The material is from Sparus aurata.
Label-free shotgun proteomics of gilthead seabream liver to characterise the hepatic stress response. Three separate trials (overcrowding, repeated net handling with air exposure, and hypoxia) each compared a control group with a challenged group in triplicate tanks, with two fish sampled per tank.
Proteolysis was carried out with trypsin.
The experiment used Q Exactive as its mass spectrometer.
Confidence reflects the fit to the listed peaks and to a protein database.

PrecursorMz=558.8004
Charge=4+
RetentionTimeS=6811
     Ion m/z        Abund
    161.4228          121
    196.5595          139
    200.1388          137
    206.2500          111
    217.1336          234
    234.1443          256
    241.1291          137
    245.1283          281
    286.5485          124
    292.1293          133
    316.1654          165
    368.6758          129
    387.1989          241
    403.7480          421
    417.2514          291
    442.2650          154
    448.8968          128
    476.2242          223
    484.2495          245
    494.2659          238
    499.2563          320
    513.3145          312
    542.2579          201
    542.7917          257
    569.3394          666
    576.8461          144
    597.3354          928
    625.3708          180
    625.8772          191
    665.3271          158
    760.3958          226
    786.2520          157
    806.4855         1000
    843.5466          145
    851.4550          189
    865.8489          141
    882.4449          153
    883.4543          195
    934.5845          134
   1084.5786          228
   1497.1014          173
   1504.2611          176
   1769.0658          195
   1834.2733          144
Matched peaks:
- y(2) +SK, 234.1443
- y(9)++, 494.2659
- y(10) +P, 1084.5786
- y(10)++, 542.7917
- b(3) +TRE, 387.1989
- b(4) +P, 484.2495
- b(5) +L, 597.3354
- b(6) +Y, 760.3958
- b(2)-NH3, 241.1291
- a(5), 569.3394
What it could be:
* TREPLYQLFPHGDVVFVSK - 90%
Modifications: none; Calculated mass: 2231.1739 Da; Error: -0.6 ppm; Backbone bonds with an ion: 7 of 18
Likely interfering peptide: EAGVHAFLGVPFAKPPVGPALR/4 at m/z 558.32, with y(5) 513.3145, y(8) 806.4855, b(9) 882.4449, y(9) 934.5845